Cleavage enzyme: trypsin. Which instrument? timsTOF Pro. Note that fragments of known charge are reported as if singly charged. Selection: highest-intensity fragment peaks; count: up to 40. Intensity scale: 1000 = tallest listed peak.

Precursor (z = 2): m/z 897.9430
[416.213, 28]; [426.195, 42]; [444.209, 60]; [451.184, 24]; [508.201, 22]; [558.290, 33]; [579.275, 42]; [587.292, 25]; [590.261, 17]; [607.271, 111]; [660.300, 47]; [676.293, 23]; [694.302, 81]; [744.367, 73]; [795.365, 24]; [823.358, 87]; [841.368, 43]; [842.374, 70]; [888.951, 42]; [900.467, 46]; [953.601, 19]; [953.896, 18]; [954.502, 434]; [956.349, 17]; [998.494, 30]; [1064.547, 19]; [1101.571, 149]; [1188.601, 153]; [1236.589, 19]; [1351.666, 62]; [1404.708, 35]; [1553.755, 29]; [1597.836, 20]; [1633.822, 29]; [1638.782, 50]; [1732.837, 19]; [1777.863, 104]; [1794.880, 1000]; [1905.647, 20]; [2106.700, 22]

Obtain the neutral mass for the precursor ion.
With 1.00728 as the proton mass, (m/z − 1.00728) × 2 = 1793.871 Da.

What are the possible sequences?
GVSAEYSFPLWK[+86.0368]TSH - 90%

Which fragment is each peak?
416.213 is a5; 426.195 is b5-H2O; 444.209 is b5; 451.184 is int. SAEY; 558.290 is y4; 579.275 is a6; 607.271 is b6; 676.293 is b7-H2O; 694.302 is b7; 744.367 is y5; 823.358 is b8-H2O; 841.368 is b8; 954.502 is y7; 1101.571 is y8; 1188.601 is y9; 1351.666 is y10; 1638.782 is y13

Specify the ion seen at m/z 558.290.
Peak at m/z 558.290, assigned y4: the last 4 residues (KTSH), charge 1+.